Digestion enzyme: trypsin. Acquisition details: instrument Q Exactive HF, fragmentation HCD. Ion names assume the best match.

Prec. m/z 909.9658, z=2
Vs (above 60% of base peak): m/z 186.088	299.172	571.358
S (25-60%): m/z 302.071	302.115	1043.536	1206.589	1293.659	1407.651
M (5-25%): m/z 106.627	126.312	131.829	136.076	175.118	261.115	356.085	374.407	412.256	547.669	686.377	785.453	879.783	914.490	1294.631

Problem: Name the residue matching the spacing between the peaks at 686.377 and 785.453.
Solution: Peak-to-peak difference 99.076; matches valine (V), residue mass 99.068.

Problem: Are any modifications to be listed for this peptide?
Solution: No, none to report.

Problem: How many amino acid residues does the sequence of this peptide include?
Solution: 16 residues in total.

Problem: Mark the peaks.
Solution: y1 +R (175.118) | y5 (571.358) | y6 +D (686.377) | y7 +V (785.453) | y8 +E (914.490) | y9 +E (1043.536) | y10 +Y (1206.589) | y12 +NS (1407.651) | b2 +GQ (186.088) | b3 +L (299.172) | b4 +L (412.256) | Imm-Y (136.076)

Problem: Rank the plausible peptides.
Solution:
#1 GQLLNSYEEVDPSIVR	99%

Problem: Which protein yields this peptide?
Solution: PF03932 family protein CutC (cutC, A0A3S6QS04, Liquorilactobacillus hordei), residues 222 to 237.